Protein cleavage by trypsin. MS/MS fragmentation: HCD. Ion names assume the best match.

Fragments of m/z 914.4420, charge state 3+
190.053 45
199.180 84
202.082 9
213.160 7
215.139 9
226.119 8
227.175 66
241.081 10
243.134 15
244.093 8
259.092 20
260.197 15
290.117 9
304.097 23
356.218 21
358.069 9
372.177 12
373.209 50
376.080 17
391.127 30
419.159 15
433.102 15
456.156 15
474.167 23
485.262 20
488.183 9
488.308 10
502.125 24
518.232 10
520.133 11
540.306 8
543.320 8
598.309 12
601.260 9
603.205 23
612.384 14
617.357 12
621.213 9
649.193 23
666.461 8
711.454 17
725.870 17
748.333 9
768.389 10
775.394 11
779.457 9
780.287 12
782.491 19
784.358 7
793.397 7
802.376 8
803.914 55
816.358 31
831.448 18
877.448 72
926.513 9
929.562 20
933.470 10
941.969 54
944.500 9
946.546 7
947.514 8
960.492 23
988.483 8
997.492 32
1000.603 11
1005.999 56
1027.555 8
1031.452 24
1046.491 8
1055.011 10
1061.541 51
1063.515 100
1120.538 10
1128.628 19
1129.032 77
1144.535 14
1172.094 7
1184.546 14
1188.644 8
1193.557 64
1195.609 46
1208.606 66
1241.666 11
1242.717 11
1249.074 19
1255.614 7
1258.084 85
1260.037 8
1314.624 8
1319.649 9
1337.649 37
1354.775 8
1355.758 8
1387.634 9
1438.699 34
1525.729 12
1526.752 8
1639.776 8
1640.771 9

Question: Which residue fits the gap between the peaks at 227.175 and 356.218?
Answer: The interval measures 129.043 and matches glutamate (E), residue mass 129.043.

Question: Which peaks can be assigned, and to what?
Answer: 1063.515 (y18^2+), 1258.084 (y21^2+), 199.180 (a2), 1129.032 (y19^2+), 877.448 (y15^2+), 227.175 (b2), 1193.557 (y20^2+), 1005.999 (y17^2+), 803.914 (y14^2+), 941.969 (y16^2+), 997.492 (y17-17^2+), 356.218 (b3), 485.262 (b4), 259.092 (int(EE)), 1249.074 (y21-18^2+), 725.870 (y12^2+), 243.134 (int(LE)), 1184.546 (y20-18^2+), 372.177 (int(LEE)), 1055.011 (y18-17^2+), 241.081 (int(EE-18)), 215.139 (int(TL)), 244.093 (int(DQ)), 1314.624 (y22^2+), 213.160 (int(LV))

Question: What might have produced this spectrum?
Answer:
- LLEEMDQEFGVSTLVEEEFGQRR (almost certain, 99%)

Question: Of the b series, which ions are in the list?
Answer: b2, b3 and b4.

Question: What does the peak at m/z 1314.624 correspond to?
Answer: The ion at m/z 1314.624 is y22^2+, corresponding to the last 22 residues (LEEMDQEFGVSTLVEEEFGQRR), charge 2+.

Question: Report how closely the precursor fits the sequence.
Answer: Calculated m/z 914.4411 implies an error of +1.0 ppm.

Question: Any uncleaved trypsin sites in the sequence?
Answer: 1, namely after R22.